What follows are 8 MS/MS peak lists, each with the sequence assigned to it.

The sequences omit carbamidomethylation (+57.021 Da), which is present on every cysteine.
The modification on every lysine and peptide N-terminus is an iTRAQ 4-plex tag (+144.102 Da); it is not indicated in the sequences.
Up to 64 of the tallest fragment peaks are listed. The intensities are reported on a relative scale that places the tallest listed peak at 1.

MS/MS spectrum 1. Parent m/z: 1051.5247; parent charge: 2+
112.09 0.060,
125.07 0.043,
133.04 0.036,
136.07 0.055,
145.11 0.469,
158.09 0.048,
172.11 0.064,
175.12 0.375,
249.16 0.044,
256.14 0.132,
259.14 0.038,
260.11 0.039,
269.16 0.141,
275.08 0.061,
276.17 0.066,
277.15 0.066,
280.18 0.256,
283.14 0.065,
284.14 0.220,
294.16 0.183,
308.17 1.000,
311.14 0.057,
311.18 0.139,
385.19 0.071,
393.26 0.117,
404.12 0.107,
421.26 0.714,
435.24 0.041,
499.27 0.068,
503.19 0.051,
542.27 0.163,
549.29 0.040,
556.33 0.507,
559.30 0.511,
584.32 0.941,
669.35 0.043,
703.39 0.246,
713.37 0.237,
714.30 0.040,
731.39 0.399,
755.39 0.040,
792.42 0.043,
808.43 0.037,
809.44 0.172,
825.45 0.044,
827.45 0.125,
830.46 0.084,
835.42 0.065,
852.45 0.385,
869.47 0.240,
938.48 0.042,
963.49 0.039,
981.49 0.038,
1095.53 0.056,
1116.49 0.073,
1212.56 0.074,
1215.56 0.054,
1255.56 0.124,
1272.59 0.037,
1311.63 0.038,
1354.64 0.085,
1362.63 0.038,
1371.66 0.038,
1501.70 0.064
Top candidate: YLYFVCNEPGRPWTR
Confidence: confident, 99%
Theoretical neutral mass: 2101.0326 Da
Precursor neutral mass: 2101.035 Da
Explained peaks: b1 = 308.17 | b3 = 584.32 | b2 = 421.26 | y4 = 559.30 | a3 = 556.33 | cleaved tag = 145.11 | b4 = 731.39 | y7-NH3 = 852.45 | y1 = 175.12 | a1 = 280.18 | a4 = 703.39 | y7 = 869.47 | b4-H2O = 713.37 | PW internal = 284.14 | y4-NH3 = 542.27 | PGR internal = 311.18 | PW-CO internal = 256.14 | y10-NH3 = 1255.56 | a2 = 393.26 | CNE internal = 404.12 | y11-NH3 = 1354.64 | b5 = 830.46 | PWT internal = 385.19 | LY internal = 277.15 | y2 = 276.17 | YF-CO internal = 283.14 | y12-NH3 = 1501.70 | CN internal = 275.08 | immonium R-NH3 = 112.09 | YF internal = 311.14 | y9-NH3 = 1095.53 | immonium Y = 136.07 | b8-H2O = 1215.56 | VCNE internal = 503.19 | y1-NH3 = 158.09 | LY-CO internal = 249.16 | y7 2+ = 435.24 | y6-NH3 = 755.39 | VC internal = 260.11 | y11 = 1371.66 | y8-NH3 = 981.49 | y2-NH3 = 259.14 | y10 = 1272.59 | immonium C(cam) = 133.04

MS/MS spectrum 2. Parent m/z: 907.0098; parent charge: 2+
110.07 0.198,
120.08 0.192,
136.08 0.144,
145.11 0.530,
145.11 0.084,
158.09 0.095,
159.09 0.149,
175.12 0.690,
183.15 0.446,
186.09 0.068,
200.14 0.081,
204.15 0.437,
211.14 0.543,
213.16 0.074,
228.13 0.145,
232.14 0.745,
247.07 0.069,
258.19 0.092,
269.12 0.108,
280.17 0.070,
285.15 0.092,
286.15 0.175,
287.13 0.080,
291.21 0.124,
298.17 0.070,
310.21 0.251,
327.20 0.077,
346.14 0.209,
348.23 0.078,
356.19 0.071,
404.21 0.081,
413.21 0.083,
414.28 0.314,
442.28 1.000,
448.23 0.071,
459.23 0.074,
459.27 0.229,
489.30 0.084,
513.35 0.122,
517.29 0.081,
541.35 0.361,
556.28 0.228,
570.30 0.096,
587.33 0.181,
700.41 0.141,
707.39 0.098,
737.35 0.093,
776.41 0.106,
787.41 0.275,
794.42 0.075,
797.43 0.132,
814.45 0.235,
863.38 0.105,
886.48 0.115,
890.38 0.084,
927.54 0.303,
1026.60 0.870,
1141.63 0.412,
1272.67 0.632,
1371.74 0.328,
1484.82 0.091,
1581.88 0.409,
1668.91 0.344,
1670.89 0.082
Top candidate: SPLVMDVLNIQGVQR
Confidence: confident, 99%
Theoretical neutral mass: 1812.0049 Da
Precursor neutral mass: 1812.005 Da
Explained peaks: b3 = 442.28 | y9 = 1026.60 | b1 = 232.14 | y1 = 175.12 | y11 = 1272.67 | PL internal = 211.14 | cleaved tag = 145.11 | PL-CO internal = 183.15 | a1 = 204.15 | y10 = 1141.63 | y14 = 1581.88 | b4 = 541.35 | y12 = 1371.74 | a3 = 414.28 | y8 = 927.54 | b6 = 787.41 | PLV internal = 310.21 | y7 = 814.45 | y4 = 459.27 | PLVMD internal = 556.28 | VMD internal = 346.14 | y5 = 587.33 | y2-NH3 = 286.15 | LN internal = 228.13 | y6 = 700.41 | y7-NH3 = 797.43 | a4 = 513.35 | b7 = 886.48 | y5-NH3 = 570.30 | y1-NH3 = 158.09 | QGV internal = 285.15 | y13 = 1484.82 | NIQG internal = 413.21 | LN-CO internal = 200.14 | VLN internal = 327.20 | LV internal = 213.16 | LVMD internal = 459.23 | NIQ internal = 356.19 | MD internal = 247.07 | QG internal = 186.09

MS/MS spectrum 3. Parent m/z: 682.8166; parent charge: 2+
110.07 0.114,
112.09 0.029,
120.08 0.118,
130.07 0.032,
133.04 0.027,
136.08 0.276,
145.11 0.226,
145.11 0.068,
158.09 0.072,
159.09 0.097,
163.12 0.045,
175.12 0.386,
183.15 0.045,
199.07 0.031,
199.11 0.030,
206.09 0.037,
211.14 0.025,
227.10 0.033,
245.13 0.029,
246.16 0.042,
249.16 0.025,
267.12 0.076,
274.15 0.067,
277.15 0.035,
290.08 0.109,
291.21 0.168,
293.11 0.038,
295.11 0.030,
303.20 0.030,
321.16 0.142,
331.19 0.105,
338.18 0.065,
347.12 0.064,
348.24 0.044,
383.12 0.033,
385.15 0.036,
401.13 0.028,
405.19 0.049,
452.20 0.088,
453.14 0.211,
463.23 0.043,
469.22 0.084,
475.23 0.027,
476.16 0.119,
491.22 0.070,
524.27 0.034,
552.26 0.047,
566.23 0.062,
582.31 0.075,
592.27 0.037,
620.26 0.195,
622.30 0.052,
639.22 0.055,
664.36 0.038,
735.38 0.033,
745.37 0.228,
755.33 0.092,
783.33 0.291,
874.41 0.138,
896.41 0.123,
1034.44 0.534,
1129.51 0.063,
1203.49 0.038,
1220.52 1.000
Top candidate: WCEYIMYR
Confidence: confident, 99%
Theoretical neutral mass: 1363.6175 Da
Precursor neutral mass: 1363.619 Da
Explained peaks: y7 = 1034.44 | y1 = 175.12 | b4 = 783.33 | immonium Y = 136.08 | y5 = 745.37 | cleaved tag = 145.11 | CEY internal = 453.14 | b3 = 620.26 | y2-NH3 = 321.16 | y6 = 874.41 | b5 = 896.41 | CE internal = 290.08 | b1 = 331.19 | immonium W = 159.09 | a4 = 755.33 | y3-NH3 = 452.20 | y3 = 469.22 | MY-CO internal = 267.12 | y4 = 582.31 | y1-NH3 = 158.09 | b2 = 491.22 | y2 = 338.18 | CEYI internal = 566.23 | a2 = 463.23 | EY internal = 293.11 | a3 = 592.27 | YI internal = 277.15 | a1 = 303.20 | MY internal = 295.11 | IM internal = 245.13 | immonium R-NH3 = 112.09 | immonium C(cam) = 133.04 | YI-CO internal = 249.16

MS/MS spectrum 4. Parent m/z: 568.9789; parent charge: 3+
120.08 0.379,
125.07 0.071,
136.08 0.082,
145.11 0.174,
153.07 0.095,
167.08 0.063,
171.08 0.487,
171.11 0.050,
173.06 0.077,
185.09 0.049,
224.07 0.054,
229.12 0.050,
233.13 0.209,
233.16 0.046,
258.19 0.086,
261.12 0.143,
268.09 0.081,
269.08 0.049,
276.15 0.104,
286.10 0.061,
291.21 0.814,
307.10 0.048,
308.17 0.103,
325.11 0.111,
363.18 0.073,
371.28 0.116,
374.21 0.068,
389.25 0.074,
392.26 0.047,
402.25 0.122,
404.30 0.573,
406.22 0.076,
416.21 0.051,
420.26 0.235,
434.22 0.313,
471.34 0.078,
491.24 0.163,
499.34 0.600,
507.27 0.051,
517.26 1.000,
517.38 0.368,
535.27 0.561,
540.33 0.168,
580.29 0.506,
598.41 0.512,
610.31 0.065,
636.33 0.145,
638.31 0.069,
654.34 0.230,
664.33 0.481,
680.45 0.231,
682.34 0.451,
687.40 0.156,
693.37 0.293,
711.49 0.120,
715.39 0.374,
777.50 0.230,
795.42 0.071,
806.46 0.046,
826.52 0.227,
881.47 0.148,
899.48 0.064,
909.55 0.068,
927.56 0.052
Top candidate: YLFFPSILCEK
Confidence: confident, 99%
Theoretical neutral mass: 1703.9200 Da
Precursor neutral mass: 1703.915 Da
Explained peaks: y1 = 291.21 | y3 = 580.29 | immonium F = 120.08 | b4 = 715.39 | y4 = 693.37 | y2 = 420.26 | cleaved tag = 145.11 | a3 = 540.33 | a4 = 687.40 | b6-H2O = 881.47 | y2-H2O = 402.25 | b1 = 308.17 | immonium Y = 136.08 | b6 = 899.48 | y5 = 806.46

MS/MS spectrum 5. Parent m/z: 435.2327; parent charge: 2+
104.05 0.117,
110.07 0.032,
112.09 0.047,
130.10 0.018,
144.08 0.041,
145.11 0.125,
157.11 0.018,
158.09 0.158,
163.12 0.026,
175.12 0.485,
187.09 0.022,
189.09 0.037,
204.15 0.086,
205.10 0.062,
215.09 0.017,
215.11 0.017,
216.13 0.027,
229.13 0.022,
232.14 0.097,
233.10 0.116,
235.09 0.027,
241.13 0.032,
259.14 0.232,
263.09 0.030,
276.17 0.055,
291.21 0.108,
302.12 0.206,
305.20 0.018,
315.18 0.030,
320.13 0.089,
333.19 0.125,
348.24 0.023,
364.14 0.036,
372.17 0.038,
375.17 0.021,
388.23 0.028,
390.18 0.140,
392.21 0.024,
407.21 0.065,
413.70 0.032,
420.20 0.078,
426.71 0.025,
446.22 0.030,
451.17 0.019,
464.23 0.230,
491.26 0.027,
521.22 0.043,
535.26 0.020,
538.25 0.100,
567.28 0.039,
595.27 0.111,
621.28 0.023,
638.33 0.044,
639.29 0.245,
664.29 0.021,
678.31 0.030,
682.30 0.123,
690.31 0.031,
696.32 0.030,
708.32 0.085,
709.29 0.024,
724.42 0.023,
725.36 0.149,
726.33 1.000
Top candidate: SFSSAAR
Confidence: probable, 90%
Theoretical neutral mass: 868.4525 Da
Precursor neutral mass: 868.451 Da
Explained peaks: y1 = 175.12 | y1-NH3 = 158.09 | cleaved tag = 145.11 | b1 = 232.14 | a1 = 204.15 | immonium R-NH3 = 112.09 | y6 = 638.33 | y5 = 491.26 | prec-NH3 2+ = 426.71 | y2-NH3 = 229.13 | b4-H2O = 535.26 | y1-H2O = 157.11

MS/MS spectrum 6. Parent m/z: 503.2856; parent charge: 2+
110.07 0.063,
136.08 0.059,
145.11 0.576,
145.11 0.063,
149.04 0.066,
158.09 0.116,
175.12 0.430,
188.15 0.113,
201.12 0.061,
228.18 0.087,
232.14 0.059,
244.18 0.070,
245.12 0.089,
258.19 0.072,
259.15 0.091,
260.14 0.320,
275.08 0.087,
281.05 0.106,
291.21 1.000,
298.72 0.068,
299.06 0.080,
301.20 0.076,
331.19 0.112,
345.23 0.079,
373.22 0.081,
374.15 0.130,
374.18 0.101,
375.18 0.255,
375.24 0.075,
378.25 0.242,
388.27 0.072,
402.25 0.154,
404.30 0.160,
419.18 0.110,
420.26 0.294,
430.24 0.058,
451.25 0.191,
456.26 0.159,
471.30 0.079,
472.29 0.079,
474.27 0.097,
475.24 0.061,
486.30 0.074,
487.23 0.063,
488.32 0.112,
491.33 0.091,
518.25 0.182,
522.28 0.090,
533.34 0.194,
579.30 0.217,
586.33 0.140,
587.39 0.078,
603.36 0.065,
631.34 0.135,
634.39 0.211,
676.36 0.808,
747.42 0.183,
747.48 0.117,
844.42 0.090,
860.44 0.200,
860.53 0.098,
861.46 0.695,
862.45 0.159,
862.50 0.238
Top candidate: NCVLLSR
Confidence: confident, 99%
Theoretical neutral mass: 1004.5559 Da
Precursor neutral mass: 1004.557 Da
Explained peaks: cleaved tag = 145.11 | y1 = 175.12 | y6 = 747.42 | b3 = 518.25 | b4 = 631.34 | y1-NH3 = 158.09 | y4 = 488.32 | b2 = 419.18 | b1 = 259.15 | y2-NH3 = 245.12 | y5 = 587.39 | y3 = 375.24

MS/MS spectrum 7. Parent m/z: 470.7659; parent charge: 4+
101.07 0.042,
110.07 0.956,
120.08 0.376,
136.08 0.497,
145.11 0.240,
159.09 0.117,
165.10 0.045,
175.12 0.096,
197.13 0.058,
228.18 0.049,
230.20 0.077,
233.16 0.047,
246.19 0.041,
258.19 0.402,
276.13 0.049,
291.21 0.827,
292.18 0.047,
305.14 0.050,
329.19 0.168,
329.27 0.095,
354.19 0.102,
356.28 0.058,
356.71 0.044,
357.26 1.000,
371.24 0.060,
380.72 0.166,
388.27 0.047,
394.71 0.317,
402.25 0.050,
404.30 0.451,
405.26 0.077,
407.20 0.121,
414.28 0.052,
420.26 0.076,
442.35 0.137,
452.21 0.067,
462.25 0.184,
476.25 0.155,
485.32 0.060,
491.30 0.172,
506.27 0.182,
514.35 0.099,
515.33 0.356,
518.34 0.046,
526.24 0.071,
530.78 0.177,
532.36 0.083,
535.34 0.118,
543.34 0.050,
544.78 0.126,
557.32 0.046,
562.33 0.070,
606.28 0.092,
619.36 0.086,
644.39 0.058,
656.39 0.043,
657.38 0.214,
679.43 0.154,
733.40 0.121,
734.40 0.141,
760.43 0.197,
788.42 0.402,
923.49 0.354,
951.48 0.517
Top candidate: RLENMYHLFQLK
Confidence: confident, 99%
Theoretical neutral mass: 1879.0382 Da
Precursor neutral mass: 1879.034 Da
Explained peaks: immonium H = 110.07 | y1 = 291.21 | b6 = 951.48 | immonium Y = 136.08 | y2 = 404.30 | b5 = 788.42 | immonium F = 120.08 | y3-NH3 = 515.33 | a6 = 923.49 | b5 2+ = 394.71 | cleaved tag = 145.11 | b4 = 657.38 | a5 = 760.43 | b4 2+ = 329.19 | b6 2+ = 476.25 | y4 = 679.43 | b7 2+ = 544.78 | y3-H2O = 514.35 | y3 = 532.36 | b3 = 543.34 | FQ internal = 276.13 | immonium Q = 101.07

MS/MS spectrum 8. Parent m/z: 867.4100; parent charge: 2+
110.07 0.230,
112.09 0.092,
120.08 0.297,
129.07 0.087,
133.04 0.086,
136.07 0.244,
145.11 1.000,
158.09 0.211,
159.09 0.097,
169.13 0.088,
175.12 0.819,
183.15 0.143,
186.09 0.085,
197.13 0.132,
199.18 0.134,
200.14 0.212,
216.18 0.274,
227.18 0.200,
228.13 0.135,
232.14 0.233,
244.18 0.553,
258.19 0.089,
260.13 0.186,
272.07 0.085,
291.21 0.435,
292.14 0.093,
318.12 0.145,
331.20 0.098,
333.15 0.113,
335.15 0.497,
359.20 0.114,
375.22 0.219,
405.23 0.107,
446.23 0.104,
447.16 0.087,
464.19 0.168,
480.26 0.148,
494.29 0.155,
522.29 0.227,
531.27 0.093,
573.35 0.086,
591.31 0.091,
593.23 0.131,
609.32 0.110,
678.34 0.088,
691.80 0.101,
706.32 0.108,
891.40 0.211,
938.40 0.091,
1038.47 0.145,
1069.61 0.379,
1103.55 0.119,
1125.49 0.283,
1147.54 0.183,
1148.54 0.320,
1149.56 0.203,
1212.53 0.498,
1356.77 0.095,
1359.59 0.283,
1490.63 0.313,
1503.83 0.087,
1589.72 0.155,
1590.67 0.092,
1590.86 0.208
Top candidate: VMFSSFGQIEECR
Confidence: confident, 99%
Theoretical neutral mass: 1732.8035 Da
Precursor neutral mass: 1732.805 Da
Explained peaks: cleaved tag = 145.11 | y1 = 175.12 | b1 = 244.18 | y10 = 1212.53 | y2 = 335.15 | y12 = 1490.63 | immonium F = 120.08 | y9 = 1125.49 | y11 = 1359.59 | a1 = 216.18 | b3 = 522.29 | b2 = 375.22 | y7 = 891.40 | y1-NH3 = 158.09 | y3 = 464.19 | a3 = 494.29 | y8 = 1038.47 | y2-NH3 = 318.12 | y4 = 593.23 | FGQ internal = 333.15 | b4 = 609.32 | y5 = 706.32 | immonium R-NH3 = 112.09 | b4-H2O = 591.31 | b5-H2O = 678.34 | y3-NH3 = 447.16 | immonium C(cam) = 133.04 | GQ internal = 186.09

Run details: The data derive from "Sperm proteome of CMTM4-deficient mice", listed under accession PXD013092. The origin of the sample is Mus musculus. Sample details: material: sperm; itraq mix: Cmtm4 knockout and wild type. The proteins had been digested by trypsin. Mass spectrometer used: Q Exactive.